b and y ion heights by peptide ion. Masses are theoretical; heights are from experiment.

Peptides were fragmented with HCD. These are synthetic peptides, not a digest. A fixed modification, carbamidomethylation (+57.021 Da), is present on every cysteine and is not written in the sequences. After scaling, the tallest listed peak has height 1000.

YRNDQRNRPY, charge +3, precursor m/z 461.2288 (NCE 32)
279.1339 [90][y2] 320.1717 [63][b2] 417.2225 [1000][y6^2] 435.2350 [40][y3]
531.7574 [48][y8^2] 549.2416 [596][b4]

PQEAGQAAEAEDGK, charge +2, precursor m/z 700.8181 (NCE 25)
147.1128 [125][y1] 204.1343 [424][y2] 226.1186 [1000][b2] 319.1612 [214][y3]
355.1612 [434][b3] 426.1983 [328][b4] 519.2409 [262][y5] 611.2784 [176][b6]
648.2835 [117][y6] 652.2917 [331][y13^2] 682.3155 [145][b7] 719.3206 [360][y7]
790.3577 [316][y8] 882.3952 [229][b9] 975.4378 [495][y10] 1046.4749 [591][y11]
1175.5175 [951][y12] 1197.5018 [248][b12]

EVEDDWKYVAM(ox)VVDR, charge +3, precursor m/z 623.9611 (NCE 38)
175.1190 [1000][y1] 195.1108 [18][y3^2] 229.1183 [252][b2] 290.1459 [193][y2]
389.2143 [541][y3] 488.2827 [695][y4] 548.7946 [128][y9^2] 635.3181 [251][y5]
641.8343 [61][y10^2] 706.3552 [486][y6] 756.8612 [27][y12^2] 805.4236 [306][y7]
821.3825 [36][y13^2] 968.4870 [432][y8] 1065.4524 [21][b8] 1096.5819 [80][y9]

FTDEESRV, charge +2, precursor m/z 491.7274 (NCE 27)
118.0863 [6][y1] 249.1234 [329][b2] 274.1874 [15][y2] 361.2194 [114][y3]
364.1503 [49][b3] 367.6694 [13][y6^2] 418.1932 [65][y7^2] 433.1880 [36][b7^2]
490.2620 [153][y4] 493.1929 [23][b4] 619.3046 [201][y5] 622.2355 [9][b5]
734.3315 [1000][y6] 835.3792 [351][y7] 865.3687 [5][b7]

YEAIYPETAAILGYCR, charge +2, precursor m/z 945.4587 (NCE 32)
175.1190 [63][y1] 293.1132 [431][b2] 364.1503 [640][b3] 477.2344 [109][b4]
555.2344 [103][y4] 625.8135 [50][y11^2] 668.3185 [75][y5] 707.3452 [41][y12^2]
781.4025 [43][y6] 852.4396 [74][y7] 923.4767 [65][y8] 1024.5244 [102][y9]
1153.5670 [42][y10] 1250.6198 [1000][y11] 1413.6831 [321][y12] 1526.7672 [28][y13]

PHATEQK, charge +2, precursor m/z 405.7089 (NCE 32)
147.1128 [311][y1] 235.1190 [1000][b2] 268.6268 [10][b5^2] 275.1714 [202][y2]
306.1561 [102][b3] 357.1825 [711][y6^2] 404.2140 [52][y3] 407.2037 [65][b4]
505.2617 [221][y4] 536.2463 [106][b5] 576.2988 [585][y5] 664.3049 [25][b6]
713.3577 [255][y6]

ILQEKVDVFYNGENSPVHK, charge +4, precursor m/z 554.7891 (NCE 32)
147.1128 [725][y1] 227.1754 [776][b2] 284.1717 [619][y2] 341.1876 [120][y6^2]
355.2340 [113][b3] 383.2401 [109][y3] 434.2196 [239][y8^2] 464.2299 [122][y12^3]
480.2929 [809][y4] 484.2766 [127][b4] 491.2411 [166][y9^2] 567.3250 [566][y5]
572.7727 [159][y10^2] 646.3069 [362][y11^2] 681.3679 [1000][y6] 701.6884 [110][y18^3]
810.4105 [283][y7] 826.4669 [310][b7] 867.4319 [965][y8] 925.5353 [373][b8]
981.4749 [663][y9] 1144.5382 [168][y10]

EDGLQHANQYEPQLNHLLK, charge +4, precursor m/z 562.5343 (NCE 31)
147.1128 [310][y1] 187.1441 [30][y3^2] 245.0768 [187][b2] 260.1969 [152][y2]
302.0983 [169][b3] 340.6536 [38][b6^2] 369.2371 [34][y6^2] 373.2809 [52][y3]
415.1823 [28][b4] 433.1936 [61][b8^2] 481.7927 [833][y8^2] 497.2229 [185][b9^2]
510.3398 [90][y4] 543.2409 [27][b5] 546.3140 [30][y9^2] 578.7545 [22][b10^2]
611.6516 [139][y15^3] 624.3828 [242][y5] 668.3535 [126][y17^3] 737.4669 [295][y6]
852.9445 [112][y14^2] 865.3799 [42][b8] 865.5254 [62][y7] 916.9738 [1000][y15^2]
962.5782 [794][y8] 993.4385 [104][b9] 994.4665 [79][b17^2] 1002.0265 [57][y17^2]
1091.6207 [66][y9] 1156.5018 [23][b10] 1254.6841 [29][y10]